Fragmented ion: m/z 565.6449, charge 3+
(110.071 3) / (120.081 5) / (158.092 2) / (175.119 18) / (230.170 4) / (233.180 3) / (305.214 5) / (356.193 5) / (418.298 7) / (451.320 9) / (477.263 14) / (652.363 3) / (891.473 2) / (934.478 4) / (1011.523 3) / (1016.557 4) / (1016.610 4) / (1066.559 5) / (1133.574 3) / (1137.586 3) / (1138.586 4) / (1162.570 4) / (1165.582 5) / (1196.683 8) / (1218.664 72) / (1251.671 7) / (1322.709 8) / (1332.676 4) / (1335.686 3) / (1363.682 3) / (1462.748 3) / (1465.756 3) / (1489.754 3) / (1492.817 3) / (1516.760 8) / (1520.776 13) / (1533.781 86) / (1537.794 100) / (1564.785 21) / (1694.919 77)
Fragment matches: 175.119: y1 +R; 1196.683: y11; 1138.586: b8; 1251.671: b9 +L; 1322.709: b10 +A; 158.092: y1-NH3; 356.193: y3-NH3; 1694.919: p; 305.214: intact tag
Peptide: [TMTpro]-GDGPIC[Carbamidomethyl]LVLAPTR, carrying a sodium ion in place of a proton (+21.982 Da) at an undetermined site
Est. probability: 40%
Not ruled out: none in contention

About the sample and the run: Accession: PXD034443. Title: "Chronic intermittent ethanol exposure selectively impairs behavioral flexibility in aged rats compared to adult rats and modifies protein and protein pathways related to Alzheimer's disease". Derived from Rattus norvegicus. Experimental condition: material: hippocampus; time: aged (70 weeks old at start); tmt mix: ethanol gavage and water gavage rats; fraction: 9. Proteins were cut into peptides with trypsin. The experiment used Q Exactive HF as its mass spectrometer.